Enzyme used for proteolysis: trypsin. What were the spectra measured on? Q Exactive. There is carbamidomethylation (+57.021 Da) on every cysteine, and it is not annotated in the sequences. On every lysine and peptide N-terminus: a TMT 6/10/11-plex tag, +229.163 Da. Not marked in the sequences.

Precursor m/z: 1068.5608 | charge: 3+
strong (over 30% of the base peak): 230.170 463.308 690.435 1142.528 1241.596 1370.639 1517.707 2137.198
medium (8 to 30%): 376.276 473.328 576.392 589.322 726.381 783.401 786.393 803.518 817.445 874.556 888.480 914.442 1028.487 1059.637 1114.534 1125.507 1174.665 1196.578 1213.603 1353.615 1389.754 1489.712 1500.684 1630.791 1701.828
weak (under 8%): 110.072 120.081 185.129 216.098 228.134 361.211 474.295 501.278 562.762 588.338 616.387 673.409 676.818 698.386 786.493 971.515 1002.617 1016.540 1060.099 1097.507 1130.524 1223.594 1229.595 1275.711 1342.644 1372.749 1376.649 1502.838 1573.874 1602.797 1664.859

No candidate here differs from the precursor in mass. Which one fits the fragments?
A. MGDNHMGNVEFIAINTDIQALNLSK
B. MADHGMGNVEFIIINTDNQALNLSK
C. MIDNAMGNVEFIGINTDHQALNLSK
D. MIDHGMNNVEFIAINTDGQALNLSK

The answer is D. The b and y ion matches total 8 for A, 9 for B, 10 for C and 26 for D.

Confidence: very high, 99%
What each peak is:
- imm(H), 110.072
- imm(F), 120.081
- internal IA, 185.129
- internal NT, 216.098
- internal IN, 228.134
- intact tag, 230.170
- b1, 361.211
- y1, 376.276
- y2, 463.308
- b2, 474.295
- b8-H2O 2+, 562.762
- y3, 576.392
- b3, 589.322
- y4-NH3, 673.409
- b10-H2O 2+, 676.818
- y4, 690.435
- a4, 698.386
- b4, 726.381
- b5, 783.401
- y5-NH3, 786.493
- y5, 803.518
- y6, 874.556
- b6, 914.442
- y7, 1002.617
- b7, 1028.487
- y8, 1059.637
- a8, 1114.534
- b8-NH3, 1125.507
- b8, 1142.528
- y9, 1174.665
- a9, 1213.603
- b9-H2O, 1223.594
- b9, 1241.596
- y10, 1275.711
- a10, 1342.644
- b10-NH3, 1353.615
- b10, 1370.639
- y11, 1389.754
- a11, 1489.712
- b11-NH3, 1500.684
- y12, 1502.838
- b11, 1517.707
- y13, 1573.874
- a12, 1602.797
- b12, 1630.791
- b13, 1701.828